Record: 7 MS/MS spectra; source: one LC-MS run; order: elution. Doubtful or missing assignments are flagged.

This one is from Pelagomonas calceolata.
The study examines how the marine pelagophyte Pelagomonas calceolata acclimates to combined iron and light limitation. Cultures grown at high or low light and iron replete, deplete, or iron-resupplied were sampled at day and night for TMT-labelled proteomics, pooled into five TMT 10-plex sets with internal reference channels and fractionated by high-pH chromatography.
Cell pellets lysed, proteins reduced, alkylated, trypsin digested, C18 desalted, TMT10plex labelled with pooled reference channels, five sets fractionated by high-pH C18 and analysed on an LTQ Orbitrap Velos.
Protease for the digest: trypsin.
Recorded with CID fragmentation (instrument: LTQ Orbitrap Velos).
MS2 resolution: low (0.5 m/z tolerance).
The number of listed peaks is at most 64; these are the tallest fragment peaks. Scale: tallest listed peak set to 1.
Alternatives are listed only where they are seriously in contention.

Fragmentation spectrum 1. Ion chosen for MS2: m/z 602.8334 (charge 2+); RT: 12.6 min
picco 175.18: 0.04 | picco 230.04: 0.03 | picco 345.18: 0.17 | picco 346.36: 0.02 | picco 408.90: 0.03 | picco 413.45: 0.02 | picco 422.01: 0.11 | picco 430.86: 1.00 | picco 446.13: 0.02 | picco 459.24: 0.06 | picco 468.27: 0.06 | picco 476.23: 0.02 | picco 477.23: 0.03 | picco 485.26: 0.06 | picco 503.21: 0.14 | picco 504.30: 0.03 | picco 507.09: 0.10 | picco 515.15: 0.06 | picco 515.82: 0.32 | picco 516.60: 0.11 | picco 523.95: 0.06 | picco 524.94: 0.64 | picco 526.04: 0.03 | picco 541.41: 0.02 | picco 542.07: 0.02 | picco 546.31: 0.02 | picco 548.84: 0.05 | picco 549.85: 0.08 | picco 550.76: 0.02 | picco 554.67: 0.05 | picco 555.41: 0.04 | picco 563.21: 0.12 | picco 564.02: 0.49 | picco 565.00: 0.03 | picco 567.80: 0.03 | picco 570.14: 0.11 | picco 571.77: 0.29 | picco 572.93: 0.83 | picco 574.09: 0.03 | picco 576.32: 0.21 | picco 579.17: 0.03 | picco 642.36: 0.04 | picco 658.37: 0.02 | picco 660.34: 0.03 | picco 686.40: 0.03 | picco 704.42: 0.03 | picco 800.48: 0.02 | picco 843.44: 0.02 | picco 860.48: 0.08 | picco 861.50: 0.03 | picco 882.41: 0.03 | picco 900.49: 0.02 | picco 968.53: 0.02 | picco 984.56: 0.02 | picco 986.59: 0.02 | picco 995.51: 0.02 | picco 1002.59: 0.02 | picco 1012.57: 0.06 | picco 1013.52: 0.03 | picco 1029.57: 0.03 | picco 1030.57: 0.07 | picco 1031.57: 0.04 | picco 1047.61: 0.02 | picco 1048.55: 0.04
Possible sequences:
1) (tmt)-DGGSRGGTIR (very likely)
Monoisotopic mass: 1203.6523 Da; Matched intensity: 36%; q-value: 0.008
Marked peaks: y1 at 175.18 | b1 at 345.18 | y9-H2O++ at 422.01 | y9++ at 430.86 | b3 at 459.24 | y5-H2O at 485.26 | y5 at 503.21 | y5 M+1 at 504.30 | b9++ at 515.82 | b4 at 546.31 | y6-NH3 at 642.36 | y9-NH3 at 843.44 | y9 at 860.48 | y9 M+1 at 861.50 | b8-NH3 at 900.49 | a9 at 1002.59 | b9-H2O at 1012.57 | b9 at 1030.57 | b9 M+1 at 1031.57

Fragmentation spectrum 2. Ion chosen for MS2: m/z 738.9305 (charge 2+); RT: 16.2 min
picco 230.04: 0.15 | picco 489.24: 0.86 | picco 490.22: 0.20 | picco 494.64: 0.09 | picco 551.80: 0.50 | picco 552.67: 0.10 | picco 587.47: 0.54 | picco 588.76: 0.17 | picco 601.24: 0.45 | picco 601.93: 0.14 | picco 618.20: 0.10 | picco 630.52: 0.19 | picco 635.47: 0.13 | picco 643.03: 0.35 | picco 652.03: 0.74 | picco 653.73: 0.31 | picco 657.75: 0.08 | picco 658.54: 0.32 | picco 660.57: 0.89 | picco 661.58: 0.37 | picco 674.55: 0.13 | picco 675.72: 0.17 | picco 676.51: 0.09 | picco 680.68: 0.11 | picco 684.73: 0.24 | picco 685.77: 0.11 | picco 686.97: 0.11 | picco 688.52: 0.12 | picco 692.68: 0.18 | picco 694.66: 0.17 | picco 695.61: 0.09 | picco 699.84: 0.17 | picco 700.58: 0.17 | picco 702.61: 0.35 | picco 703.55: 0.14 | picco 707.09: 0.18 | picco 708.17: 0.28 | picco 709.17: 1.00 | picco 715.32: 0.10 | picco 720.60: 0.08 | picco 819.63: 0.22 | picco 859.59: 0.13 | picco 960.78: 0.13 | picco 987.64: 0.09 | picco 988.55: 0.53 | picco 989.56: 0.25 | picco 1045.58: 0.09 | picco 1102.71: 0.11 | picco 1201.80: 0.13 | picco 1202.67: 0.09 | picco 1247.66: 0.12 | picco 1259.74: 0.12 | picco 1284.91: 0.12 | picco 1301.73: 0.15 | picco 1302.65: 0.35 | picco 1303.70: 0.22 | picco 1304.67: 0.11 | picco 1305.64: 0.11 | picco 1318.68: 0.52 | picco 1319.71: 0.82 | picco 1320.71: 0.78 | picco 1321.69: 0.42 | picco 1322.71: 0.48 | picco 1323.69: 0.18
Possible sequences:
1) (tmt)-AK(tmt)SNEGGVTR (very likely)
Monoisotopic mass: 1475.8462 Da; Matched intensity: 33%; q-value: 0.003
Marked peaks: y5 at 489.24 | y5 M+1 at 490.22 | b7++ at 551.80 | y9++ at 588.76 | b8++ or y6-NH3 at 601.24 | y6 at 618.20 | a2 at 630.52 | b9++ at 652.03 | b2 at 658.54 | y7-NH3 at 715.32 | b4 at 859.59 | b5 at 988.55 | b5 M+1 at 989.56 | b6 at 1045.58 | b7 at 1102.71 | b8 at 1201.80 | b8 M+1 at 1202.67 | b9 at 1302.65 | b9 M+1 at 1303.70

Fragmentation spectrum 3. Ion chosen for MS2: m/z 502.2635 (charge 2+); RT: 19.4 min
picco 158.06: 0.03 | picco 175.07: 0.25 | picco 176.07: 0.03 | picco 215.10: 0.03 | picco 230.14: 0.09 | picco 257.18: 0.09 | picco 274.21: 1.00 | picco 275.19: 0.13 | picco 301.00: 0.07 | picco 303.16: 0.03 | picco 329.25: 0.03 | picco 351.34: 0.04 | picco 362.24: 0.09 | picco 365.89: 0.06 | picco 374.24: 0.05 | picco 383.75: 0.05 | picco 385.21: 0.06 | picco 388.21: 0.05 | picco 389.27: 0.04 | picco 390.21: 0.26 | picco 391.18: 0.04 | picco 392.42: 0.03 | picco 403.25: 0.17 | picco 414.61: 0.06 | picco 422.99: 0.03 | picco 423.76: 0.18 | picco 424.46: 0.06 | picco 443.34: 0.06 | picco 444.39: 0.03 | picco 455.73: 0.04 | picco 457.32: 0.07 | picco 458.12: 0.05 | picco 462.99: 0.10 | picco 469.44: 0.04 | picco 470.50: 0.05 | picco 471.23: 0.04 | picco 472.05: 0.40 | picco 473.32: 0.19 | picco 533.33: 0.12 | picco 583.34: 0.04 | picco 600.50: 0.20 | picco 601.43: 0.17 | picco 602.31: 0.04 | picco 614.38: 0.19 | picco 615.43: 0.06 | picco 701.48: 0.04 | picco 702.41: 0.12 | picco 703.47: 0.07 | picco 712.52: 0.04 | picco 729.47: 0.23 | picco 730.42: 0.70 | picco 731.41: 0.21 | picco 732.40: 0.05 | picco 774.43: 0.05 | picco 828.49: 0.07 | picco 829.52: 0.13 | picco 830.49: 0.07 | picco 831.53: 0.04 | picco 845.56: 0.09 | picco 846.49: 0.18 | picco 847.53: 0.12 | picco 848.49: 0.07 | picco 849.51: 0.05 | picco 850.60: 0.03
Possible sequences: no reliable match

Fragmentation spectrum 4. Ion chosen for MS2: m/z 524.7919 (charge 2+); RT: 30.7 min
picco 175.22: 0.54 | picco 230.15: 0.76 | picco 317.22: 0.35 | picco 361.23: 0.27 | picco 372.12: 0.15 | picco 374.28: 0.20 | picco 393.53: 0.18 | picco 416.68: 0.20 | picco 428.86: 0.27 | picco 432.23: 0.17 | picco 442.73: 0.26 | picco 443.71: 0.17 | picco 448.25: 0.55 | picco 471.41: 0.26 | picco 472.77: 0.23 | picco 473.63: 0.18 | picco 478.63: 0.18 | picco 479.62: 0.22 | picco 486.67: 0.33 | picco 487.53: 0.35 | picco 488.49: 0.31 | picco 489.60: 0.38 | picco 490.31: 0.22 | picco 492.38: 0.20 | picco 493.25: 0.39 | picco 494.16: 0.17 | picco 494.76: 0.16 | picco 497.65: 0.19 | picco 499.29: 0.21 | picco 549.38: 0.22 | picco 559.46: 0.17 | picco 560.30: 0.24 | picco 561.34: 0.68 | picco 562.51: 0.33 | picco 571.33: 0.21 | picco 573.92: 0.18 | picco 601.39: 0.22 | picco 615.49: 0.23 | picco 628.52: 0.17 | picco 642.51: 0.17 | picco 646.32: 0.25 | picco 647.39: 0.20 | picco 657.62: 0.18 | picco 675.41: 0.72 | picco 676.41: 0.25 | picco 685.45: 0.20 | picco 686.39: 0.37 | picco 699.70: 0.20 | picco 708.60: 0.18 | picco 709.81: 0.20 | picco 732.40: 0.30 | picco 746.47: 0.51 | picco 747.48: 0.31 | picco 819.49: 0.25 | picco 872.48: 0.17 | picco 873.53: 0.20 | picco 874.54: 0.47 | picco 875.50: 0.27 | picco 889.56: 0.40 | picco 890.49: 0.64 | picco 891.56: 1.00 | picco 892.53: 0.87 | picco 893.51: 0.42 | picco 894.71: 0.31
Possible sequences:
1) (tmt)-SMINAQR (very likely)
Monoisotopic mass: 1047.5698 Da; Matched intensity: 29%; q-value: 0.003
Marked peaks: y1 at 175.22 | b1 at 317.22 | y3 at 374.28 | b2 at 448.25 | b3 at 561.34 | b3 M+1 at 562.51 | y5 at 601.39 | b4 at 675.41 | b4 M+1 at 676.41 | y6 at 732.40 | b5 at 746.47 | b5 M+1 at 747.48 | b6 at 874.54 | b6 M+1 at 875.50

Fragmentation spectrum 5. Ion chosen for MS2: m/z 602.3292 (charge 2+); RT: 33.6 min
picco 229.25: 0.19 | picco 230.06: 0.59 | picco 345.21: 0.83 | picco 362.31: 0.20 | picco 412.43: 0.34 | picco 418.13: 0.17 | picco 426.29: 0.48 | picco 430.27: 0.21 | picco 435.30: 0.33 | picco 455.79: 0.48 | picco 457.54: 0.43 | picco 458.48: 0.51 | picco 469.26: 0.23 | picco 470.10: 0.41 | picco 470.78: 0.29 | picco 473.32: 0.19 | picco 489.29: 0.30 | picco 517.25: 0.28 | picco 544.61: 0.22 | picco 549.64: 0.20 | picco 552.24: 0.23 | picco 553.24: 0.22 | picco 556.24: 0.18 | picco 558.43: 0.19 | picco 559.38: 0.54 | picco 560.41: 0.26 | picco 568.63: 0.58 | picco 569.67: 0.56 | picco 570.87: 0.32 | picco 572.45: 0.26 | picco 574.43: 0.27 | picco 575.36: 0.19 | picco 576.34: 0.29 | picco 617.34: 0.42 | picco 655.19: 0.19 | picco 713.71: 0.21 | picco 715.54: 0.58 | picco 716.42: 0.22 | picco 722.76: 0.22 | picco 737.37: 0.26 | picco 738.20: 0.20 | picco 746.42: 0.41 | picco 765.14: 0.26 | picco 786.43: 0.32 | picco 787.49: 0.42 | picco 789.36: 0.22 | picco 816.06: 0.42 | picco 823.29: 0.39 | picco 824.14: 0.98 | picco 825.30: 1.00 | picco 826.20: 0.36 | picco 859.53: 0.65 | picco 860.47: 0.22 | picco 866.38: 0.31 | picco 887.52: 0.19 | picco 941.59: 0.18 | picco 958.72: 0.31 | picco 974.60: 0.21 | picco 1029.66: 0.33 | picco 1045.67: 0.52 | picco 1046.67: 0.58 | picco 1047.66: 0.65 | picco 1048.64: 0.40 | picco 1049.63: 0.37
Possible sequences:
1) (tmt)-DLEQATAAR (very likely)
Monoisotopic mass: 1202.6458 Da; Matched intensity: 24%; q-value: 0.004
Marked peaks: y2-NH3 at 229.25 | b1 at 345.21 | a2 or y8++ at 430.27 | y5 at 489.29 | a3 at 559.38 | y6 at 617.34 | b4 at 715.54 | b4 M+1 at 716.42 | y7 at 746.42 | b5 at 786.43 | y8 at 859.53 | y8 M+1 at 860.47 | b6 at 887.52 | b7-NH3 at 941.59 | b8 at 1029.66

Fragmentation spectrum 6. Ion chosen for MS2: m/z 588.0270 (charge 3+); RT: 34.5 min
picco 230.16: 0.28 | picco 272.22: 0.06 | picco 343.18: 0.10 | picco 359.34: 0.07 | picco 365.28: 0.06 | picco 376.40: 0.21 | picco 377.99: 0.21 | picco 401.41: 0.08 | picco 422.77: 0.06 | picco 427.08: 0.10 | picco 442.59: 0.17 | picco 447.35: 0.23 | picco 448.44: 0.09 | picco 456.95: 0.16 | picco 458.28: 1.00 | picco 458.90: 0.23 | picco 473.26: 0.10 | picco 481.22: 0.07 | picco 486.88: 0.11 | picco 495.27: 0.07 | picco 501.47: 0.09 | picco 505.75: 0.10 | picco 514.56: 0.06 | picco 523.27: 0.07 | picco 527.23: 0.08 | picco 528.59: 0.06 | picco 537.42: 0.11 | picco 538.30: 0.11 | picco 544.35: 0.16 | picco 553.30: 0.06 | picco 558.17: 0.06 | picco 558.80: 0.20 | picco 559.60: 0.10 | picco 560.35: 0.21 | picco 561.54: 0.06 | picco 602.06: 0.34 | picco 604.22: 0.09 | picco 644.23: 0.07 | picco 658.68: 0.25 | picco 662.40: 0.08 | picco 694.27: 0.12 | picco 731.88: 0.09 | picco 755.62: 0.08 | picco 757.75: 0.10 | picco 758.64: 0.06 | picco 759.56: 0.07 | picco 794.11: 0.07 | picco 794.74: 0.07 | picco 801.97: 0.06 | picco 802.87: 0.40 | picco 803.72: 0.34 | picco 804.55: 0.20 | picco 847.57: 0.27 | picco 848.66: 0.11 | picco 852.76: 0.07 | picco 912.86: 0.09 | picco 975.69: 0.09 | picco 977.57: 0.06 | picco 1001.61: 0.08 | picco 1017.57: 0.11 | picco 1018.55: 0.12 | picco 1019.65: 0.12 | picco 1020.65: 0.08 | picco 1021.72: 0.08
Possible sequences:
1) (tmt)-AK(tmt)AADGTELAK(tmt) (very likely)
Monoisotopic mass: 1761.0605 Da; Matched intensity: 38%; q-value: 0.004
Marked peaks: y1-NH3 at 359.34 | b3++ at 365.28 | y1 at 376.40 | y2 at 447.35 | y2 M+1 at 448.44 | b5++ at 458.28 | b6++ at 486.88 | b7++ at 537.42 | y3 at 560.35 | y3 M+1 at 561.54 | b8++ at 602.06 | b9++ or b2 at 658.68 | b10++ at 694.27 | y10++ at 731.88 | y6 at 847.57 | y6 M+1 at 848.66

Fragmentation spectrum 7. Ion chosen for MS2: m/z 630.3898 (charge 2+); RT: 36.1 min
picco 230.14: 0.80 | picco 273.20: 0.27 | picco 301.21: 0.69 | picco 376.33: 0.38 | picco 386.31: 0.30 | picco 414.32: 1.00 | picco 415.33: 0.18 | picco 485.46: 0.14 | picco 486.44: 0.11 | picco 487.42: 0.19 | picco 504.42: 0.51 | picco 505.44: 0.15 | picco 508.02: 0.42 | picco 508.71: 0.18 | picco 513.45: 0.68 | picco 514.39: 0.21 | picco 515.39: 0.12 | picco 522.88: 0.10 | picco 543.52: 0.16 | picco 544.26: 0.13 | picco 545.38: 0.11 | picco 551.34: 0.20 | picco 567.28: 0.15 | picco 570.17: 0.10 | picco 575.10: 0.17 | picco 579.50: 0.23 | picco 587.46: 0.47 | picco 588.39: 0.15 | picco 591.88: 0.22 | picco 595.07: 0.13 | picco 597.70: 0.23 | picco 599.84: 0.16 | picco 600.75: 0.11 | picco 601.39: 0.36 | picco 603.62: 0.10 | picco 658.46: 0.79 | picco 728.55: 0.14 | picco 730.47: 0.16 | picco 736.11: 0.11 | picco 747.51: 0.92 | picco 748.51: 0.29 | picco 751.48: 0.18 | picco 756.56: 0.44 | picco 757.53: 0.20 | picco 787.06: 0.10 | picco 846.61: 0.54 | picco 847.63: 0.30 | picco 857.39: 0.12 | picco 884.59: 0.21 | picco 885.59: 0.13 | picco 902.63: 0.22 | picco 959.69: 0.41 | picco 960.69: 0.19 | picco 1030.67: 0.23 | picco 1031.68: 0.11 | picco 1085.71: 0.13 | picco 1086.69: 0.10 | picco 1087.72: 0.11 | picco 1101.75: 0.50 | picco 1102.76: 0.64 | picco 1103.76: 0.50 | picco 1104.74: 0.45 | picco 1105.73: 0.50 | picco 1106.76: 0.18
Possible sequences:
1) (tmt)-ALVNEQK(tmt) (likely)
Marked peaks: a1 at 273.20 | b1 at 301.21 | y1 at 376.33 | a2 at 386.31 | b2 at 414.32 | b2 M+1 at 415.33 | a3 at 485.46 | y2-NH3 at 487.42 | y2 at 504.42 | y2 M+1 at 505.44 | b3 at 513.45 | b3 M+1 at 514.39 | a5 at 728.55 | y4-NH3 at 730.47 | y4 at 747.51 | y4 M+1 at 748.51 | b5 at 756.56 | b5 M+1 at 757.53 | y5 at 846.61 | y5 M+1 at 847.63 | b6 at 884.59 | b6 M+1 at 885.59 | y6 at 959.69 | y6 M+1 at 960.69